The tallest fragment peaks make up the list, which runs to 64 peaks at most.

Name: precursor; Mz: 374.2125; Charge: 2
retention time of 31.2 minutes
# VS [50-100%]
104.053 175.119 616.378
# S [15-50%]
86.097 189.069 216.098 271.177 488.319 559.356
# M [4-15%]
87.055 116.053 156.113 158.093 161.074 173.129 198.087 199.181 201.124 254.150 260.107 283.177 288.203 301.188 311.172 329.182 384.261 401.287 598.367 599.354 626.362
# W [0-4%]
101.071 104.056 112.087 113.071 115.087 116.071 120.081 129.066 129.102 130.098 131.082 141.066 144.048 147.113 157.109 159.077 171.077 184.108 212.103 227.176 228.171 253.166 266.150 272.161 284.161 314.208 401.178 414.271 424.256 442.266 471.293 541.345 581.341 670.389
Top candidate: MGASLLR (99%)
Mods: none
Elemental formula: C31H58N10O9S
Monoisotopic mass: 746.4109 Da
Precursor mass error: -0.6 ppm
Cleavages seen: 6 of 6
Measured neutral mass: 746.410 Da
Order taken from the database: none
Assignments: 175.12 y1, 288.20 y2, 401.29 y3, 488.32 y4, 559.36 y5, 616.38 y6, 189.07 b2, 260.11 b3, 157.11 y1-H2O, 158.09 y1-NH3, 271.18 y2-NH3, 384.26 y3-NH3, 471.29 y4-NH3, 541.35 y5-H2O, 598.37 y6-H2O, 599.35 y6-NH3, 161.07 a2, 101.07 internal GA-CO, 129.07 internal GA, 131.08 internal AS-CO, 141.07 internal AS-H2O, 159.08 internal AS, 173.13 internal SL-CO, 198.09 internal GAS-H2O, 199.18 internal LL-CO, 201.12 internal SL, 216.10 internal GAS, 227.18 internal LL, 254.15 internal ASL-H2O, 272.16 internal ASL, 314.21 internal SLL, 329.18 internal GASL, 86.10 immonium L/I, 104.05 immonium M, 112.09 immonium R-NH3

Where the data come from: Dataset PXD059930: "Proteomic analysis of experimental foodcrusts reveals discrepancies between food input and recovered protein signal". Enzymatic digestion was performed using trypsin. Instrument used: Orbitrap Fusion. Fragmentation used: HCD.